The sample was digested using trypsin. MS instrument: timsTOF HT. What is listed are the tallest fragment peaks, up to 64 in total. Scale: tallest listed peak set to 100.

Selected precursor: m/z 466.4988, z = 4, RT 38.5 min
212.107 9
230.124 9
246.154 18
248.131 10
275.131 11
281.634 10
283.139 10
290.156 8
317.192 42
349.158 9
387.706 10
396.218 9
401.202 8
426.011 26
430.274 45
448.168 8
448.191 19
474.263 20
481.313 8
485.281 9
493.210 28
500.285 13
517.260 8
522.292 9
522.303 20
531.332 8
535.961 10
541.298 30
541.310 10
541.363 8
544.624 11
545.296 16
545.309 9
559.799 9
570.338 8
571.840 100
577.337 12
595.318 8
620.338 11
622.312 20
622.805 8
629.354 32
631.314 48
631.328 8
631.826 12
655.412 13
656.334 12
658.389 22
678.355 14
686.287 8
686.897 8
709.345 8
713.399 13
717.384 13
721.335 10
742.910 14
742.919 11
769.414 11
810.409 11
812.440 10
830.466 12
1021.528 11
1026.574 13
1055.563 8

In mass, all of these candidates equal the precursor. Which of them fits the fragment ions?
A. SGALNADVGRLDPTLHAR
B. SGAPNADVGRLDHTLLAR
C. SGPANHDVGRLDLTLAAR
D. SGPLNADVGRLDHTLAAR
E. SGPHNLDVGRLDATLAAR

E, that is, SGPHNLDVGRLDATLAAR.

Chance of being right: 99%
Assignments: y2 (246.154); y3 (317.192); internal-PHN (349.158); internal-LDAT (401.202); y4 (430.274); y9-NH3^2+ (485.281); b5 (493.210); b10^2+ (517.260); y10^2+ (522.303); y5 (531.332); y15^3+ (541.298); y11^2+ (571.840); y12-H2O^2+ (620.338); b12-H2O^2+ (622.312); b12-NH3^2+ (622.805); y12^2+ (629.354); b12^2+ (631.314); y7 (717.384); b7 (721.335); y14^2+ (742.910); y8 (830.466); y10-NH3 (1026.574)